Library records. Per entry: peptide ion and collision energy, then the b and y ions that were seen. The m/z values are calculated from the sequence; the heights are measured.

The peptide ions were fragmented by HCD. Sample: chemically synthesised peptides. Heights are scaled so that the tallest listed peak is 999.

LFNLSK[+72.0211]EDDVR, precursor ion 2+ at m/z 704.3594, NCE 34
175.119 364 y1
261.160 300 b2
274.187 626 y2
375.203 285 b3
389.214 93 y3
417.204 42 y6++
460.720 18 y7++
488.287 35 b4
504.241 79 y4
633.284 205 y5
833.400 298 y6
920.432 999 y7
1033.516 414 y8
1147.559 679 y9
1294.627 69 y10

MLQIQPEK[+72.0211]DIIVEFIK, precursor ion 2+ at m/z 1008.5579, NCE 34
147.113 232 y1
245.132 223 b2
260.197 181 y2
373.190 999 b3
486.274 100 b4
536.308 132 y4
635.376 165 y5
701.895 108 y11++
748.460 120 y6
1402.783 712 y11

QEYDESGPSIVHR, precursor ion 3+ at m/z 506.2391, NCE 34
156.593 34 y2++
175.119 444 y1
206.127 47 y3++
258.108 106 b2
262.669 32 y4++
306.185 30 y5++
312.178 466 y2
354.711 567 y6++
383.222 236 y7++
411.246 968 y3
421.172 38 b3
426.738 167 y8++
491.259 32 y9++
524.330 508 y4
536.199 41 b4
548.773 60 y10++
611.362 999 y5
630.304 21 y11++
665.241 31 b5
708.415 576 y6
765.437 371 y7
809.295 37 b7
852.469 300 y8
981.511 73 y9
1096.538 77 y10

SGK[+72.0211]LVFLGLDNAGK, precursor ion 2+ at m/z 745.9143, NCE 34
145.061 16 b2
147.113 37 y1
204.134 60 y2
275.171 57 y3
345.177 999 b3
389.214 144 y4
458.261 208 b4
494.297 6 b9++
504.241 137 y5
557.329 78 b5
617.325 61 y6
674.347 396 y7
704.398 20 b6
787.431 235 y8
817.482 14 b7
934.499 518 y9
1033.568 336 y10
1146.652 170 y11

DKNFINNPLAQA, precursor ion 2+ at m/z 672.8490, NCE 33
218.114 970 y2
244.129 220 b2
289.151 470 y3
358.172 367 b3
366.687 44 b6++
423.709 735 b7++
472.235 250 b8++
499.287 646 y5
505.241 309 b4
528.777 118 b9++
564.296 44 b10++
613.330 59 y6
618.325 397 b5
727.373 59 y7
732.367 250 b6
846.410 999 b7
943.463 103 b8
1056.547 367 b9
1127.584 367 b10

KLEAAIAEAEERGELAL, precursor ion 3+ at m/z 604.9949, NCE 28
132.102 490 y1
203.139 300 y2
242.186 30 b2
316.223 30 y3
349.216 30 b7++
371.229 20 b3
413.737 30 b8++
442.266 30 b4
449.256 20 b9++
513.303 110 b5
626.387 160 b6
656.349 70 b12++
684.859 40 b13++
697.424 120 b7
749.381 849 b14++
787.431 40 y7
805.923 999 b15++
826.467 90 b8
841.441 969 b16++
897.504 40 b9
916.473 60 y8
987.511 60 y9
1116.553 20 y10

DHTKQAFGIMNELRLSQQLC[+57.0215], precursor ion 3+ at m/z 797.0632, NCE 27
179.048 999 y1
253.093 130 b2
292.133 360 y2
354.141 60 b3
414.704 20 b7++
420.191 70 y3
443.214 30 b8++
482.236 30 b4
499.756 110 b9++
548.250 20 y4
565.277 70 b10++
610.294 40 b5
622.298 40 b11++
635.282 20 y5
681.331 40 b6
686.819 90 b12++
696.342 20 y11++
743.361 40 b13++
748.366 20 y6
821.412 120 b14++
828.400 50 b7
877.954 140 b15++
885.421 40 b8
904.467 60 y7
921.470 140 b16++
985.499 350 b17++
998.505 60 b9
1017.551 50 y8
1018.524 20 y17++
1049.529 659 b18++
1069.048 10 y18++
1106.071 380 b19++
1129.546 30 b10
1146.594 10 y9
1243.589 20 b11
1260.636 50 y10
1391.677 30 y11

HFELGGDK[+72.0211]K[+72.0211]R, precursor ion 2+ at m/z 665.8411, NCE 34
175.119 145 y1
285.135 724 b2
375.235 26 y2
402.714 7 y6++
414.177 163 b3
459.256 10 y7++
527.261 57 b4
575.351 259 y3
584.283 17 b5
690.378 26 y4
747.400 96 y5
756.331 38 b7
804.421 462 y6
917.505 469 y7
956.447 25 b8
1046.548 999 y8
1156.563 20 b9
1193.616 734 y9